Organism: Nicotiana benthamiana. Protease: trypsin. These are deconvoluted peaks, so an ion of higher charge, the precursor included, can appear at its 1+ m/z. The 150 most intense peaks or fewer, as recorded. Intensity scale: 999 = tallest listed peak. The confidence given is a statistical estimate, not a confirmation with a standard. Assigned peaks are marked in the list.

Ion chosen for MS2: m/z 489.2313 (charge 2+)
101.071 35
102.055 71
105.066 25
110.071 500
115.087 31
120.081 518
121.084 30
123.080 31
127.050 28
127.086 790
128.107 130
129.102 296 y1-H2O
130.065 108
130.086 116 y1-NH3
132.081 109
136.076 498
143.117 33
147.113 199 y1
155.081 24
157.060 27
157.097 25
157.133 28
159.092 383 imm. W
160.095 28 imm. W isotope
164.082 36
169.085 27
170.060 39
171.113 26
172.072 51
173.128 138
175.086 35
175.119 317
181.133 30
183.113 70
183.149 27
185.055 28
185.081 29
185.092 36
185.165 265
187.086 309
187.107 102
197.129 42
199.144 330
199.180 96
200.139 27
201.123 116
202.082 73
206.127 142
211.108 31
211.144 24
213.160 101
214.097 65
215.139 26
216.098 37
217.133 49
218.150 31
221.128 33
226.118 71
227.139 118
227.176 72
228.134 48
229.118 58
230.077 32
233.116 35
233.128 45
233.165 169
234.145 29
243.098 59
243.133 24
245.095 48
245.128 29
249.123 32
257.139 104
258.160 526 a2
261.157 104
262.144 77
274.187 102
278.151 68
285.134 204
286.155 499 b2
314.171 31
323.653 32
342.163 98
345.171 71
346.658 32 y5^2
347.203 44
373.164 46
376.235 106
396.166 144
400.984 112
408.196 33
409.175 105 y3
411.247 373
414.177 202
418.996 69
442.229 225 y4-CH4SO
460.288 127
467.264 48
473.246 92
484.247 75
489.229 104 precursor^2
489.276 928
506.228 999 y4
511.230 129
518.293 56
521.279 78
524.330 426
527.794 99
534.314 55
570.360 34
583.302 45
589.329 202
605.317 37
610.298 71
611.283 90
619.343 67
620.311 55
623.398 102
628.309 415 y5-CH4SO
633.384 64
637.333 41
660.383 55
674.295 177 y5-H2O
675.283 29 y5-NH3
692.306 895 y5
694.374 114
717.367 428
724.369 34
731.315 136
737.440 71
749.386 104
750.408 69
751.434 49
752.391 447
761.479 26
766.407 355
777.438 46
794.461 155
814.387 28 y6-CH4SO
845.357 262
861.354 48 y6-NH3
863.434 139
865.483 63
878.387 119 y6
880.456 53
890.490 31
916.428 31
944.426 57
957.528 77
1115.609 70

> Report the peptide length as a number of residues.
It has 7 residues.

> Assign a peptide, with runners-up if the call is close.
VWWPM[Oxidation]DK
Confidence: firm

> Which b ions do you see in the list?
b2.